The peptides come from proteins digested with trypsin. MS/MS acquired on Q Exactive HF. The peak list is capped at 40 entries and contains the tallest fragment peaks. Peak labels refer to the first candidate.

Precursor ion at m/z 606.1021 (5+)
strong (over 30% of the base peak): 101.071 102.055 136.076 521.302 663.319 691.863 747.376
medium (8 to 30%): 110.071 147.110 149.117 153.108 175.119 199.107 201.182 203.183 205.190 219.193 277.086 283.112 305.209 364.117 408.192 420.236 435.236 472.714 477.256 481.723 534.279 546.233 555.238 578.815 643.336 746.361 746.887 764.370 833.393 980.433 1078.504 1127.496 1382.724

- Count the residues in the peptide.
  It has 21 residues.

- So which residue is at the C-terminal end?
  Arginine, R.

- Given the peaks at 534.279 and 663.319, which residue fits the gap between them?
  Gap 129.040: glutamate (E), residue mass 129.043.

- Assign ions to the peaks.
  y1 +R = 175.119, y3 +PY = 435.236, y6++ +SSK(+304.21) = 521.302, y7++ +D = 578.815, y8++ +E = 643.336, y9 +P = 1382.724, y9++ = 691.863, b1 +(+304.21)-N(+0.98) = 420.236, b2 +G = 477.256, b3 +G = 534.279, b4 +E = 663.319, b5 +T = 764.370, b7 +SE = 980.433, b8 +M(+15.99) = 1127.496, y10-H2O++ = 746.887, y10-NH3++ = 747.376, b5-H2O = 746.361, b6-H2O = 833.393, internal-EM(+15.99) = 277.086, internal-SEM(+15.99) = 364.117, Imm-Q = 101.071, Imm-E = 102.055, Imm-Y = 136.076, cleaved tag = 305.209

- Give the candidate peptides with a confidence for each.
  (+304.21)-N(+0.98)GGETSEM(+15.99)YLIQPEDSSK(+304.21)PYR
Probability correct: 99%

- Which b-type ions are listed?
  b1, b2, b3, b4, b5, b7 and b8.

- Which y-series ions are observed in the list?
  y1, y3, y6, y7, y8 and y9.